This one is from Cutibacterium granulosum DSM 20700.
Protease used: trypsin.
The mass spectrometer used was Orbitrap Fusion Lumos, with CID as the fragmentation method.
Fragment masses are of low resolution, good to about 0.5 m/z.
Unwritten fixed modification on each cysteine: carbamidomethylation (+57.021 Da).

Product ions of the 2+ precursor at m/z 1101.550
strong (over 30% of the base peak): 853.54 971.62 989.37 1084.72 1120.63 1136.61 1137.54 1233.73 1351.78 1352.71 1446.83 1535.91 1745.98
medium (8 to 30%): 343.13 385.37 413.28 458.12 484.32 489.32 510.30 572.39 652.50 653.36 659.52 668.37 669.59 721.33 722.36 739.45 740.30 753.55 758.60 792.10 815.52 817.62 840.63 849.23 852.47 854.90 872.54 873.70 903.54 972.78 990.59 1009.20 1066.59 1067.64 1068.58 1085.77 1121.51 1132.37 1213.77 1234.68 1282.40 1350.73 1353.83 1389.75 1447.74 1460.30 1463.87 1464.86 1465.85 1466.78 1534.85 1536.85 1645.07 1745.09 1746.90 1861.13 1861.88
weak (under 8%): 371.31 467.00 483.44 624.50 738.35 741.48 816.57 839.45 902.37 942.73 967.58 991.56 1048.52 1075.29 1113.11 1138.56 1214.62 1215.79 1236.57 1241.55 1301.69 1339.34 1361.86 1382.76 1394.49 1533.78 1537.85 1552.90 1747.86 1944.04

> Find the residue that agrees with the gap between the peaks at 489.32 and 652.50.
The residue matching the gap of 163.18 is tyrosine (Y), residue mass 163.06.

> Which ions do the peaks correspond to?
y(8) at 989.37, y(9) at 1136.61, y(11) at 1350.73, b(9) at 852.47, b(8) at 739.45, y(12) at 1463.87, b(7) at 668.37, y(13) at 1534.85, y(5) at 652.50, b(5) at 458.12, y(6) at 815.52, b(8) iso1 at 740.30, y(15) at 1745.09, b(8)-H2O at 721.33, b(11) at 1066.59, y(4) at 489.32, b(4) at 343.13, b(12) at 1213.77, b(12) iso1 at 1214.62, y(3)-NH3 at 371.31, b(15)-NH3 at 1533.78, y(7) at 902.37, b(10) at 967.58, y(6) iso1 at 816.57, b(11)-H2O at 1048.52

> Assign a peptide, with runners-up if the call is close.
1. DAGVDPIAIDVFSSYYTQIK - secure, 99%